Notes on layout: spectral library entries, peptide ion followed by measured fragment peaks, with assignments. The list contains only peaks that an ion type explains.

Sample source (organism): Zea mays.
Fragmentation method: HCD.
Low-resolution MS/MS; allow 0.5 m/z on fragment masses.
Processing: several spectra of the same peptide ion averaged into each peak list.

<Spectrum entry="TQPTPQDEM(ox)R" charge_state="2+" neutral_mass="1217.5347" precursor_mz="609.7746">
<productMz>230.0 322.0 396.2 451.0 495.3 566.2 791.2 792.3 989.3 990.3</productMz>
<i>789 145 743 163 398 158 542 281 1000 614</i>
<ann>"b2" "y2" "y6^2+" "y3" "y8^2+" "y4" "y6" "y6 M+1" "y8" "y8 M+1"</ann>
</Spectrum>
Match confidence: 99%